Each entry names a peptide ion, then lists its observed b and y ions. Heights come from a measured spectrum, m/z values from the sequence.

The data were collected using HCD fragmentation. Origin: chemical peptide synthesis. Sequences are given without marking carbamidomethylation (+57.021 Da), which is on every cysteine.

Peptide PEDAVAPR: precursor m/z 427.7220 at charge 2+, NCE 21
175.119:6 "y1"
227.103:46 "b2"
272.172:9 "y2"
314.674:5 "y6++"
342.130:20 "b3"
343.209:25 "y3"
413.167:18 "b4"
442.277:19 "y4"
512.235:9 "b5"
513.314:18 "y5"
583.272:2 "b6"
628.341:100 "y6"
757.384:40 "y7"

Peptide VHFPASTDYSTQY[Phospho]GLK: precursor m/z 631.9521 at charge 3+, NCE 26
147.113:16 "y1"
237.135:31 "b2"
260.197:2 "y2"
317.218:15 "y3"
320.166:3 "b6++"
344.657:3 "y5++"
384.203:45 "b3"
395.181:19 "y6++"
428.203:24 "b8++"
438.697:18 "y7++"
509.735:11 "b9++"
520.228:20 "y8++"
552.293:19 "b5"
553.251:7 "b10++"
560.248:34 "y4"
577.742:3 "y9++"
628.266:2 "y10++"
639.325:14 "b6"
688.307:28 "y5"
740.373:7 "b7"
755.827:2 "y13++"
789.354:80 "y6"
817.830:2 "b14++"
829.361:2 "y14++"
855.400:100 "b8"
876.386:84 "y7"
1018.463:31 "b9"
1039.450:21 "y8"
1105.495:6 "b10"
1154.477:9 "y9"

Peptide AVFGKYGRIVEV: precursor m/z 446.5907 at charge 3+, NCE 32
118.086:36 "y1"
171.113:42 "b2"
247.129:15 "y2"
318.181:3 "b3"
375.203:2 "b4"
440.245:15 "b8++"
482.285:13 "y8++"
496.787:5 "b9++"
510.795:15 "y9++"
546.322:3 "b10++"
584.330:31 "y10++"
610.843:4 "b11++"
615.382:3 "y5"
672.404:45 "y6"
835.467:100 "y7"
963.562:9 "y8"
1020.584:23 "y9"

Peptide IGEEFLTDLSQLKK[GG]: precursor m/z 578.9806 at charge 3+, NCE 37
171.113:40 "b2"
261.156:36 "y1"
300.155:24 "b3"
359.216:6 "y5++"
389.251:91 "y2"
429.198:27 "b4"
502.335:69 "y3"
576.266:51 "b5"
630.393:29 "y4"
689.350:14 "b6"
717.425:100 "y5"
830.509:36 "y6"
905.425:20 "b8"
945.536:32 "y7"
1046.584:63 "y8"
1159.668:19 "y9"

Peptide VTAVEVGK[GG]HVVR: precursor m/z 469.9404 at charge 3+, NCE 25
175.119:3 "y1"
201.123:17 "b2"
272.160:3 "b3"
274.187:2 "y2"
371.229:1 "b4"
373.256:2 "y3"
405.241:5 "y6++"
454.775:12 "y7++"
500.271:1 "b5"
519.296:21 "y8++"
568.830:27 "y9++"
604.349:100 "y10++"
654.873:64 "y11++"
752.453:2 "y5"
809.474:11 "y6"
908.542:5 "y7"
1037.585:5 "y8"

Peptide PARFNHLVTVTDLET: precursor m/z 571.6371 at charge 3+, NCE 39
120.066:54 "y1"
169.097:1 "b2"
249.108:2 "y2"
325.198:3 "b3"
362.192:98 "y3"
418.730:100 "b7++"
468.264:42 "b8++"
472.267:1 "b4"
518.788:26 "b9++"
568.322:4 "b10++"
586.310:13 "b5"
618.846:1 "b11++"
676.359:10 "b12++"
723.369:50 "b6"
836.453:15 "b7"
935.521:12 "b8"
1036.569:2 "b9"
1351.712:4 "b12"

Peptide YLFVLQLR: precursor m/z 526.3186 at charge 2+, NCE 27
175.119:2 "y1"
277.155:36 "b2"
288.203:2 "y2"
388.245:4 "y6++"
416.262:8 "y3"
424.223:10 "b3"
523.292:2 "b4"
529.346:33 "y4"
628.414:29 "y5"
775.482:100 "y6"
888.567:7 "y7"

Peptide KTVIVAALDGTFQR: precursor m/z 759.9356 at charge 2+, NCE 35
175.119:29 "y1"
230.150:12 "b2"
303.178:3 "y2"
329.218:15 "b3"
442.302:17 "b4"
450.246:3 "y3"
541.371:12 "b5"
551.294:2 "y4"
608.315:100 "y5"
612.408:6 "b6"
683.445:5 "b7"
723.342:18 "y6"
796.529:2 "b8"
836.426:25 "y7"
907.463:46 "y8"
978.500:93 "y9"
1077.569:80 "y10"
1190.653:39 "y11"
1289.721:20 "y12"
1390.769:11 "y13"

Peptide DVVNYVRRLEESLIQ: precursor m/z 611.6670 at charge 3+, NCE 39
147.076:100 "y1"
215.103:18 "b2"
260.160:10 "y2"
314.171:4 "b3"
428.214:3 "b4"
501.778:4 "b8++"
558.320:1 "b9++"
591.277:1 "b5"
622.841:9 "b10++"
687.362:28 "b11++"
730.878:66 "b12++"
787.420:34 "b13++"
809.949:3 "y13++"
843.962:4 "b14++"

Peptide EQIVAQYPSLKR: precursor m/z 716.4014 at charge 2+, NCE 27
175.119:10 "y1"
258.108:68 "b2"
303.214:3 "y2"
371.193:44 "b3"
416.298:1 "y3"
470.261:13 "b4"
481.775:8 "y8++"
503.330:2 "y4"
531.309:15 "y9++"
541.298:9 "b5"
587.851:24 "y10++"
600.383:58 "y5"
651.880:5 "y11++"
669.357:6 "b6"
763.446:47 "y6"
832.420:7 "b7"
891.505:46 "y7"
962.542:100 "y8"
1061.610:63 "y9"
1174.694:26 "y10"

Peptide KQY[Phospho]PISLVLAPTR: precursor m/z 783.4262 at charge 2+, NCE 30
175.119:6 "y1"
257.161:8 "b2"
276.167:1 "y2"
373.219:36 "y3"
444.257:30 "y4"
500.190:34 "b3"
533.835:3 "y10++"
557.341:28 "y5"
655.349:2 "y11++"
656.409:20 "y6"
719.379:14 "y12++"
769.493:14 "y7"
797.359:1 "b6"
856.525:27 "y8"
910.443:7 "b7"
969.609:5 "y9"
1009.512:9 "b8"
1066.662:100 "y10"
1122.596:11 "b9"
1193.633:15 "b10"
1309.692:41 "y11"

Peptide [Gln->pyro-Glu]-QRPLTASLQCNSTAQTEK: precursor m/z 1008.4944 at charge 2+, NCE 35
147.113:57 "y1"
268.140:71 "b2"
276.155:34 "y2"
377.203:89 "y3"
478.277:16 "b4"
489.772:8 "b9++"
505.262:33 "y4"
569.787:8 "b10++"
576.299:38 "y5"
579.325:15 "b5"
626.809:5 "b11++"
650.362:39 "b6"
670.325:16 "b12++"
677.346:19 "y6"
737.394:33 "b7"
764.378:13 "y7"
850.478:63 "b8"
878.421:10 "y8"
978.537:100 "b9"
1038.452:18 "y9"
1138.567:32 "b10"
1166.511:8 "y10"
1252.610:38 "b11"
1279.595:5 "y11"
1339.642:21 "b12"
1366.627:10 "y12"
1437.664:9 "y13"
1440.690:33 "b13"
1511.727:42 "b14"
1538.712:4 "y14"
1639.786:26 "b15"
1740.833:8 "b16"
1748.848:5 "y16"
1869.876:5 "b17"